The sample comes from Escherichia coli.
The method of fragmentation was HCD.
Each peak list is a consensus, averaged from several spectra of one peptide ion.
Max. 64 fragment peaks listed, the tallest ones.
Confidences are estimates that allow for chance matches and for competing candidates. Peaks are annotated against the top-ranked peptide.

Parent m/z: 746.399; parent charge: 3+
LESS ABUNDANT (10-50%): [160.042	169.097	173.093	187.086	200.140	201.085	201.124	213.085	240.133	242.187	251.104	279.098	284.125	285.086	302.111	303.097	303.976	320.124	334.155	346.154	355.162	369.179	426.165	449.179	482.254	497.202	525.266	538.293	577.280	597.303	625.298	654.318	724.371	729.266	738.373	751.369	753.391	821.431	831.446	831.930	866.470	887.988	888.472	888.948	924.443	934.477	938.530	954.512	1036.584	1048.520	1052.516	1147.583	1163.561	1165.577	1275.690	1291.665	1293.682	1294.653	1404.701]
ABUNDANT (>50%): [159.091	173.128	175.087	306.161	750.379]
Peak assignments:
173.13 a2
201.12 b2
284.13 APD internal
482.25 b5-H2O
538.29 y4
750.38 y6
821.43 y7
934.48 y8
1048.52 y9
1163.56 y10
1291.67 y11
1404.70 y12
Candidates, best first: {"SLLDALGYIKDNLAPDLSYR": 0.90}
Elemental formula: C101H161N25O32; Calculated mass: 2236.1739 Da; Intensity explained: 25%; Backbone bonds with an ion: 9 of 19; Source protein: Fumarate reductase iron-sulfur subunit (frdB, P0AC47); Position in protein: 36-55; Taxon: Escherichia coli